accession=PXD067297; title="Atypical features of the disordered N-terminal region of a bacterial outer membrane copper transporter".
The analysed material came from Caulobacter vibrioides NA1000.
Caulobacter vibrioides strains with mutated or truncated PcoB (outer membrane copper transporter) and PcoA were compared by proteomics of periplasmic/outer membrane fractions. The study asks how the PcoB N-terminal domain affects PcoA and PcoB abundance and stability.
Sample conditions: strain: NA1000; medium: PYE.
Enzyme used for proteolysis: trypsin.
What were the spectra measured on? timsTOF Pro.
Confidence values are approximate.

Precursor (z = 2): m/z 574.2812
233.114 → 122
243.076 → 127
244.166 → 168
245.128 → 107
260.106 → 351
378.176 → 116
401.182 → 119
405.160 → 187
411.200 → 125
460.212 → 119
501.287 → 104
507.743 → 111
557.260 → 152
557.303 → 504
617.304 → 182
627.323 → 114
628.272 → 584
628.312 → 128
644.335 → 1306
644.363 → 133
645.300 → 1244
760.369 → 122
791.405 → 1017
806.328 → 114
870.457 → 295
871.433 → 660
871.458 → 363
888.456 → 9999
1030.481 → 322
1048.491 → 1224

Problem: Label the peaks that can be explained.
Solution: 244.166 -> y2 | 245.128 -> int. PF | 260.106 -> b2 | 405.160 -> int. C(cam)PF | 557.303 -> y6 | 644.335 -> y7 | 791.405 -> y8 | 870.457 -> y9-H2O | 871.433 -> y9-NH3 | 888.456 -> y9 | 1030.481 -> y10-H2O | 1048.491 -> y10

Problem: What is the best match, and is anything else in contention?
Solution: VC(cam)PFSGANAPK
Confidence: 99%